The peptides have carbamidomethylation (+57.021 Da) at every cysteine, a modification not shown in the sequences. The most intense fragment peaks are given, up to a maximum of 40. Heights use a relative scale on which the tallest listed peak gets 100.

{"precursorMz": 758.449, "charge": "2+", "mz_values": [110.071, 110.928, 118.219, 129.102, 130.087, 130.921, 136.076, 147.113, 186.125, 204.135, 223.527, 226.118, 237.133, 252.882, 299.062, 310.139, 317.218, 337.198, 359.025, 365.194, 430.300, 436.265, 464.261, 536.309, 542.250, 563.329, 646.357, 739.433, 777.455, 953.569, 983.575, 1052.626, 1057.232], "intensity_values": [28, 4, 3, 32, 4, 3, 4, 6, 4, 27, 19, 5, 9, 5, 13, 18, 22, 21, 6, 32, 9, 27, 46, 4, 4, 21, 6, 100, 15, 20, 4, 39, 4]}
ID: VGAHVVTLPPDILGK - confident
Molecular formula: C70H118N18O19 | Explained intensity: 87% | Backbone bonds with an ion: 8 of 14 | Protein match: Probable transaldolase (tal, A0A060HKM8) | Neutral mass: 1514.883 Da | Order taken from the database: V1-H4, T7-L8, P9-D11
Annotated peaks: 147.113 -> y1, 204.135 -> y2, 317.218 -> y3, 430.300 -> y4, 739.433 -> y7, 953.569 -> y9, 1052.626 -> y10, 365.194 -> b4, 464.261 -> b5, 563.329 -> b6, 777.455 -> b8, 130.087 -> y1-NH3, 186.125 -> y2-H2O, 646.357 -> b7-H2O, 129.102 -> a2, 337.198 -> a4, 436.265 -> a5, 237.133 -> HV internal, 310.139 -> PPD internal, 536.309 -> PPDIL internal, 110.071 -> H immonium

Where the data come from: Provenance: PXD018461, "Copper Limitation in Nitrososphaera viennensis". Sample organism: Nitrososphaera viennensis EN76. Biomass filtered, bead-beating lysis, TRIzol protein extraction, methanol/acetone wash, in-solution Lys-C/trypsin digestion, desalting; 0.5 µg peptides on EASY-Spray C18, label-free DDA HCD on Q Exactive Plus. Sample details: strain: EN76; material: cells; treatment: copper limitation (TETA chelator); time: 13 days; extract: TRIzol protein extract. Proteolysis was carried out with trypsin. The instrument was Q Exactive Plus. Note that fragments of known charge are reported as if singly charged.